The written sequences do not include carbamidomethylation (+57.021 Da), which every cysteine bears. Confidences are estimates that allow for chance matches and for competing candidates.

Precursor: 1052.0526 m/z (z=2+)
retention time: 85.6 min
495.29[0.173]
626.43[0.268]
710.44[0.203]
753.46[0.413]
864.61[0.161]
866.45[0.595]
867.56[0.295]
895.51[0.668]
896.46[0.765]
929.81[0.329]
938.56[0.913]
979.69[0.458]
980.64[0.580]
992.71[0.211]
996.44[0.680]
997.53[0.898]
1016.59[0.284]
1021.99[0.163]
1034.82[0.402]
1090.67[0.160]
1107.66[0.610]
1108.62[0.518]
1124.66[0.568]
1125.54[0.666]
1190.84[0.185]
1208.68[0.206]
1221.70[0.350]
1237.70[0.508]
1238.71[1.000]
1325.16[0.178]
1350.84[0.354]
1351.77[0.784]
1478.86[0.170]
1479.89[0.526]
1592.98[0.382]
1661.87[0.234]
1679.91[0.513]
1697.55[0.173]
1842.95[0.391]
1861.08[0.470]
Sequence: LDPVSLQILQTWNTSYPK - very likely
Precursor error: -6.7 ppm
Explained intensity: 39%
Cleavages seen: 6 of 17
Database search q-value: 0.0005
Precursor neutral mass: 2102.091 Da
Order not fixed by the main ion series: L1-L6, W12-K18
Peaks accounted for: [(996.44, "y8"), (895.51, "y7"), (1107.66, "b10"), (866.45, "b8"), (1124.66, "y9"), (1108.62, "b10 isotope"), (1237.70, "y10"), (979.69, "b9"), (753.46, "b7"), (1350.84, "y11"), (867.56, "b8 isotope"), (1661.87, "y14-NH3"), (1208.68, "b11"), (1190.84, "b11-H2O"), (495.29, "b5-NH3"), (1478.86, "y12"), (1090.67, "b10-NH3")]

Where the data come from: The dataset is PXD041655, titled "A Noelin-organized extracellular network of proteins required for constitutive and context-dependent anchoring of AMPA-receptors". The study's record names Mus musculus and Rattus norvegicus. Enzyme: trypsin. Peptides were fragmented with CID. Fragment masses are of low resolution, good to about 0.5 m/z.